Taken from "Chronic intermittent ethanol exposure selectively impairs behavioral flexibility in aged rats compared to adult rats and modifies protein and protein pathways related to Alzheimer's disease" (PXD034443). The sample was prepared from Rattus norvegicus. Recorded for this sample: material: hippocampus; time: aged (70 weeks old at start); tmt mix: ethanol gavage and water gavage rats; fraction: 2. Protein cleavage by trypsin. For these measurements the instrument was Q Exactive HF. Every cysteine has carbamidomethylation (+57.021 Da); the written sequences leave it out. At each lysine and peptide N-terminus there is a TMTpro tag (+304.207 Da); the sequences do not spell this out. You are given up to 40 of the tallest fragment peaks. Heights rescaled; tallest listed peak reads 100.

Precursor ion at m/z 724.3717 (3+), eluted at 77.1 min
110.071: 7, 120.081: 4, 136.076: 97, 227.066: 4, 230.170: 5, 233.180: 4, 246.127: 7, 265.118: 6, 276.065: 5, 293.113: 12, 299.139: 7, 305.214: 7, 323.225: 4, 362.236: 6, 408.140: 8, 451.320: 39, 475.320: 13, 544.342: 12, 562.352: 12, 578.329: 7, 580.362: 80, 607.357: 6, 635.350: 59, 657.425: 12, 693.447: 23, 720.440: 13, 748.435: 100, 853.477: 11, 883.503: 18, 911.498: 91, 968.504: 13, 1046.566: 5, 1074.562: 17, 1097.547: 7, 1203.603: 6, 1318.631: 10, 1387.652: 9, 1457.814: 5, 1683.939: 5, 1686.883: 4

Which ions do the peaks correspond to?
- 451.320: y1+ +K
- 580.362: y2+ +E
- 693.447: y3+ +I
- 853.477: y4+ +C
- 968.504: y5+ +D
- 1097.547: y6+ +E
- 362.236: b1+ +G
- 475.320: b2+ +L
- 635.350: b3+ +C
- 748.435: b4+ +L
- 911.498: b5+ +Y
- 1074.562: b6+ +Y
- 1203.603: b7+ +E
- 1318.631: b8+ +D
- 562.352: y2-H2O+
- 607.357: a3+
- 720.440: a4+
- 883.503: a5+
- 1046.566: a6+
- 265.118: int. YE-CO
- 276.065: int. DC
- 293.113: int. YE
- 408.140: int. YED
- 136.076: imm. Y
- 305.214: tag ion

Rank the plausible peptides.
GLCLYYEDCIEK (very high, 99%)

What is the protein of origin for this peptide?
DnaJ homolog subfamily C member 7 (Dnajc7, A0A0G2K435), residues 302 to 313.

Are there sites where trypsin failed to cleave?
No site was missed.

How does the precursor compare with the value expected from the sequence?
Compared with the calculated m/z (724.3718), the error amounts to -0.1 ppm.